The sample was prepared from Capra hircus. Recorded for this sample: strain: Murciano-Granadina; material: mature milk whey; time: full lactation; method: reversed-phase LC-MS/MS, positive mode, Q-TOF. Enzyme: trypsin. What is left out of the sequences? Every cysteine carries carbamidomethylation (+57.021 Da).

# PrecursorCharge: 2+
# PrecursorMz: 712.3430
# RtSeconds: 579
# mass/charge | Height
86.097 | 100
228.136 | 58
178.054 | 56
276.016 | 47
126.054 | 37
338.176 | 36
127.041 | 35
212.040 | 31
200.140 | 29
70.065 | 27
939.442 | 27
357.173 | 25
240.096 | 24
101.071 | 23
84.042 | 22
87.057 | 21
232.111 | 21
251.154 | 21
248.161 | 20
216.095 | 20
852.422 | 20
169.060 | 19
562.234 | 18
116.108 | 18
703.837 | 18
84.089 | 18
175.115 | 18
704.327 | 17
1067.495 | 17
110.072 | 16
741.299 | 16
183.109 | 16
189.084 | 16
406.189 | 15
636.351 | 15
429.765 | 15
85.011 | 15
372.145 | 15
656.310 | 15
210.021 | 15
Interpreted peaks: 86.097 (Imm-L/I), 228.136 (b2), 338.176 (y2), 200.140 (a2), 939.442 (y8), 357.173 (b3), 101.071 (Imm-Q), 852.422 (y7), 703.837 (precursor-NH3²⁺), 175.115 (y1), 1067.495 (y9), 636.351 (y5), 372.145 (internal-NEQ)
Possible identities:
1. INEQSSEANLYR: very high
Modifications: none; Elemental formula: C59H94N18O23; Calculated monoisotopic mass: 1422.6739 Da; Error: -1.7 ppm; Explained intensity: 40%; Species: Capra hircus; Order not fixed by the main ion series: I1-N2, S6-E7, A8-L10